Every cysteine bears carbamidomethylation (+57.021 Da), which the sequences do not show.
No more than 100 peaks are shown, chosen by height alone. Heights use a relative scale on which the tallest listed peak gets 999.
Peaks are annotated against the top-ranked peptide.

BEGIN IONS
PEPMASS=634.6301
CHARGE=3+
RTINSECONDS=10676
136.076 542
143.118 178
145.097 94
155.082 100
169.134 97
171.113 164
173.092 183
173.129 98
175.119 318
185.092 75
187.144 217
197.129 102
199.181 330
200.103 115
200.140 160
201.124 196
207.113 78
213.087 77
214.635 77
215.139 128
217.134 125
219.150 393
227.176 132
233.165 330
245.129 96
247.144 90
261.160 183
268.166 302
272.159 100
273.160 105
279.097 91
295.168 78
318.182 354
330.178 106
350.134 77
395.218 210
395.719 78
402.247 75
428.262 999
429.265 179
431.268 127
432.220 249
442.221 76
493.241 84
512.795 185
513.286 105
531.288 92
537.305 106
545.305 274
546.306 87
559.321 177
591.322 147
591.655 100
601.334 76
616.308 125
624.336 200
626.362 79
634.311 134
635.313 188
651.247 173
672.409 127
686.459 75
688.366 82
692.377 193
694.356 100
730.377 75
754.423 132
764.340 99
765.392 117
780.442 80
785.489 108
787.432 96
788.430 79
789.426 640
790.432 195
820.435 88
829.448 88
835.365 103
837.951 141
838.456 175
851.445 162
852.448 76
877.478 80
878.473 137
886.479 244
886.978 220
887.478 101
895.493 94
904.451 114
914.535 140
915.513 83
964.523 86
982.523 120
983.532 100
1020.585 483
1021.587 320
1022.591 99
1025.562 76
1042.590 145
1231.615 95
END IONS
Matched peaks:
mz,ion
789.426,y7
136.076,imm. Y
175.119,y1
545.305,y5
432.220,y4
395.218,y7²⁺
790.432,y7 iso1
692.377,y6
651.247,b6
904.451,y8
273.160,y5²⁺
835.365,b8
155.082,b2-CH4SO
764.340,b7
546.306,y5 iso1
395.719,y7²⁺ iso1
350.134,AYD internal
Putative peptide: AM(ox)GM(ox)EVIAYDPFIAADR, almost certain
Formula: C83H128N20O27S2
Calculated mass: 1900.8699 Da
Matched intensity: 22%
Cleavages seen: 9 of 16
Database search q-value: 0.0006
Observed mass: 1900.868 Da
Order taken from the database: A1-V6, A14-D16

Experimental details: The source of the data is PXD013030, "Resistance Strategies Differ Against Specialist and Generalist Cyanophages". Proteins were digested with trypsin. The mass spectrometer used was Q Exactive, with HCD as the fragmentation method.